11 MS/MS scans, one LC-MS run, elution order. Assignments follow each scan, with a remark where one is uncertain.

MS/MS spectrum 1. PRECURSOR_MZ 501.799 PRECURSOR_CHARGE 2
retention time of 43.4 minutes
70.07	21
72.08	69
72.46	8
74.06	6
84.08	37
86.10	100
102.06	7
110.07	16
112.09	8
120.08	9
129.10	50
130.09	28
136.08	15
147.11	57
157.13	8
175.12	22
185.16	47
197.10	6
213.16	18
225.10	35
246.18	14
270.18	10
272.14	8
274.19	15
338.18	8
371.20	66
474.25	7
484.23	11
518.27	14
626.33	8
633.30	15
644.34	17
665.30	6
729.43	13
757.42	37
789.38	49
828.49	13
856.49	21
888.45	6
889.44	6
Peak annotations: none
Matches: unassigned

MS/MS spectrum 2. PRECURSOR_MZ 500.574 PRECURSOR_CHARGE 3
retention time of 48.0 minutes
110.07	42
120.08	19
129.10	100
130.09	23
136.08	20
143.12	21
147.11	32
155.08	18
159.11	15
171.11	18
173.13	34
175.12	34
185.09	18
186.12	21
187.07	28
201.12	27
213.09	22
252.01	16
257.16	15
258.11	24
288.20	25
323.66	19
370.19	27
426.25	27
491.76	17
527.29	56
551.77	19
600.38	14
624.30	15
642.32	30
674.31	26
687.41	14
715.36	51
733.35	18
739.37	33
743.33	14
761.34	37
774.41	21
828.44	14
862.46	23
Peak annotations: y1 175.12, y7++ 370.19, y4 426.25, y5 527.29, y6-H2O 624.30, y6 642.32, b6 674.31, a7 733.35, y7 739.37, b7-H2O 743.33, b7 761.34
Matches:
1. SDRDSLSPDTGPPR [good]

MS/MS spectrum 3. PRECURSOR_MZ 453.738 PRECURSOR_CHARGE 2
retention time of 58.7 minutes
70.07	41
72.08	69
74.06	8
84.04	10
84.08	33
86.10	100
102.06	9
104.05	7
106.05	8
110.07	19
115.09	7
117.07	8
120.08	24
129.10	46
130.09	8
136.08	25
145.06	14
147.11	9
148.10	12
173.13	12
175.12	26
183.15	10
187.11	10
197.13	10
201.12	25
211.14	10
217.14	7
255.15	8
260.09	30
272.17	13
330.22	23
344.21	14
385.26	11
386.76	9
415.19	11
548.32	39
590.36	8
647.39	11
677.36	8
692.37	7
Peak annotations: none
Matches: none found

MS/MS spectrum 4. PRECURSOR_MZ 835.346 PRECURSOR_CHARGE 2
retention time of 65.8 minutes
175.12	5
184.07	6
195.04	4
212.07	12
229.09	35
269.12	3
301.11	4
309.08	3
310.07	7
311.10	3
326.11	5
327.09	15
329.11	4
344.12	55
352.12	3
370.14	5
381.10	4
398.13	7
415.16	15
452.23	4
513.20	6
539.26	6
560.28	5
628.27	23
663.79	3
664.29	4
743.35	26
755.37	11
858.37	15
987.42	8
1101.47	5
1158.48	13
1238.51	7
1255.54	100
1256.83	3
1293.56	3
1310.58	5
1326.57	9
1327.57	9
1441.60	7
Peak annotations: none
Matches: unassigned

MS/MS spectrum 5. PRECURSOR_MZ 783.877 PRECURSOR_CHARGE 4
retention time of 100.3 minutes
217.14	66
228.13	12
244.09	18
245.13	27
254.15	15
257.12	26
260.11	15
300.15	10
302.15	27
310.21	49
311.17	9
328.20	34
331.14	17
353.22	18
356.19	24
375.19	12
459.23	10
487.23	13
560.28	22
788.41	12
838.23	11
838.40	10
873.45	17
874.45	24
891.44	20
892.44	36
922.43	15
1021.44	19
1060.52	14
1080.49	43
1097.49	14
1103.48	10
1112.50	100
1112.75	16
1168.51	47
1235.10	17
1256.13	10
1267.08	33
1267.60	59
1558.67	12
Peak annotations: none
Matches: not identified

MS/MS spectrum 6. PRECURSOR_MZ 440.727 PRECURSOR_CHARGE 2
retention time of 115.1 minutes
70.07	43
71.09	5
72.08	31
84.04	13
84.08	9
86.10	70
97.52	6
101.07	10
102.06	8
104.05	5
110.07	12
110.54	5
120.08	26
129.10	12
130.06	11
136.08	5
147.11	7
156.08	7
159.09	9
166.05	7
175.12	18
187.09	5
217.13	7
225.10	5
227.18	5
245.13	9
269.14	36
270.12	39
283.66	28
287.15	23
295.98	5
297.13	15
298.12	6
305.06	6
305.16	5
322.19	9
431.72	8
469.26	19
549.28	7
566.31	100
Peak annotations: none
Matches: none found

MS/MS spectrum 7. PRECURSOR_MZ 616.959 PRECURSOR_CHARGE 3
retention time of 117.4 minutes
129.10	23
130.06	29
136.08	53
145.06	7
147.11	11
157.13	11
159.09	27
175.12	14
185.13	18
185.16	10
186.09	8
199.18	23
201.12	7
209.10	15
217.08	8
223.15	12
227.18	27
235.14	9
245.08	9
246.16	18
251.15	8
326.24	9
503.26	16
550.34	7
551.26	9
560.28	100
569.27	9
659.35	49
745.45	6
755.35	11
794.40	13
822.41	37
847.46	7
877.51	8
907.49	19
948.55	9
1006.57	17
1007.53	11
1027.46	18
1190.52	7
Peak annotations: none
Matches: no reliable match

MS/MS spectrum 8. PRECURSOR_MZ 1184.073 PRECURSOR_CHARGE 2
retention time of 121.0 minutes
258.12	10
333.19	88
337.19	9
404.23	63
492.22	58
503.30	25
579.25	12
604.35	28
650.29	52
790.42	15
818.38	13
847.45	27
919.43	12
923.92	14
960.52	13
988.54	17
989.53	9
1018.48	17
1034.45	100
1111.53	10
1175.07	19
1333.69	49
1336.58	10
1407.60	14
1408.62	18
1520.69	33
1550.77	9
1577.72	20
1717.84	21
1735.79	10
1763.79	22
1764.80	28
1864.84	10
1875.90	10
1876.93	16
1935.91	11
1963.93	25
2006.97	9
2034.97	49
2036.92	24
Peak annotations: none
Matches: no reliable match

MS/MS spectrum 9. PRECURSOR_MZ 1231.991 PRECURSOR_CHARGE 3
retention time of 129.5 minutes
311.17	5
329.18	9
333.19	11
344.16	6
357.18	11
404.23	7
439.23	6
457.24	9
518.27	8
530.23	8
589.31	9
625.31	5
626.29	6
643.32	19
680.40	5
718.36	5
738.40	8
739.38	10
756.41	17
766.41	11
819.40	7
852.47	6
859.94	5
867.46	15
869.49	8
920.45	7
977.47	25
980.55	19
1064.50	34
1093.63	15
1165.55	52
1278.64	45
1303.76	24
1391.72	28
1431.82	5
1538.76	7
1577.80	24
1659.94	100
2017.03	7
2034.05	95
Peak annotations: none
Matches: no reliable match

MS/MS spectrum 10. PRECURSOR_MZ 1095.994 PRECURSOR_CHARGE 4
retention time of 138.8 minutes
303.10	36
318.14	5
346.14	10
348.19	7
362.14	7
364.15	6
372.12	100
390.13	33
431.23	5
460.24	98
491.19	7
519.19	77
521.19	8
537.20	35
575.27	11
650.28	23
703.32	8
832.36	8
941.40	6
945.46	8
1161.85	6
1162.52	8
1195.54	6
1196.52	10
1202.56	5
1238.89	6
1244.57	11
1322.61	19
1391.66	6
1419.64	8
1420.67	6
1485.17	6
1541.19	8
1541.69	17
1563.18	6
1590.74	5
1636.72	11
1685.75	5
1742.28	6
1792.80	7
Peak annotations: none
Matches: unidentified

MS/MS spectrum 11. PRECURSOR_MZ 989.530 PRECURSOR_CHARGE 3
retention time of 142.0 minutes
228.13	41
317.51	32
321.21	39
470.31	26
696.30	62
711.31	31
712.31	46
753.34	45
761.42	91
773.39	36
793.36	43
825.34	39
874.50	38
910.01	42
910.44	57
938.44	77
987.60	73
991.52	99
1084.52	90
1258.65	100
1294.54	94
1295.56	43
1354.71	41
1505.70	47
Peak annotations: none
Matches: no reliable match

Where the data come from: The material is from Arabidopsis thaliana. Digest: trypsin. The mass spectrometer used for acquisition was Q Exactive Plus.